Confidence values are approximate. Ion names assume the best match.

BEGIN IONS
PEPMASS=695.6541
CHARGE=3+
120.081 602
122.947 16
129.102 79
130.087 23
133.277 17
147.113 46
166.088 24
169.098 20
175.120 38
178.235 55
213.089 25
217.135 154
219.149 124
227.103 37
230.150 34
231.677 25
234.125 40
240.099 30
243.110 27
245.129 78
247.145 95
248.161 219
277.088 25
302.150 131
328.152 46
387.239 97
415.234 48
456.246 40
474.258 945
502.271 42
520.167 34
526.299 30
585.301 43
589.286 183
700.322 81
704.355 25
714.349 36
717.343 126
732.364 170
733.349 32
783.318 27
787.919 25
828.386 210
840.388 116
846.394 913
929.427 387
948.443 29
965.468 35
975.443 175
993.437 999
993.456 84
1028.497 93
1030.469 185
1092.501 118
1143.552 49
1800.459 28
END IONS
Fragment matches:
120.081: imm F
129.102: y1-18
130.087: y1-17
147.113: y1
213.089: int DP
217.135: a2
219.149: int FV-28
227.103: int PE
230.150: y2-18
245.129: b2
247.145: int FV
248.161: y2
277.088: int M(+15.99)E
302.150: b3
328.152: int PET
387.239: a4
415.234: b4
456.246: y4-18
474.258: y4
502.271: b5
585.301: b6-18
589.286: y5
700.322: y6-17
714.349: b7-18
717.343: y6
732.364: b7
828.386: b8-18
846.394: b8
929.427: y8-64
975.443: b9-18
993.437: y8
993.456: b9
1028.497: y9-64
1092.501: y9
Match: PFGLSTENFVM(+15.99)EQDPETK
Confidence: confident
Next best: none found
Mods: oxidation on M11
Elemental formula: C91H137N21O33S
Monoisotopic mass: 2083.9408 Da
Intensity explained: 88%
Bond coverage: 13 of 17
Observed mass: 2083.940 Da
Order not shown by the fragments: P1-F2, T6-E7, M11-E12, P15-E16

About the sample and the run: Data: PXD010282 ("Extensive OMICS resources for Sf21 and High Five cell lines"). The study covers Spodoptera frugiperda and Trichoplusia ni. The sample: strain: High Five; material: cells; extract: tryptic peptides, high pH reversed-phase prefractionated; method: MaxQuant Andromeda peak list, HCD FTMS. Digested with trypsin. Processing: isotope clusters collapsed and converted to charge 1; other peaks left as measured.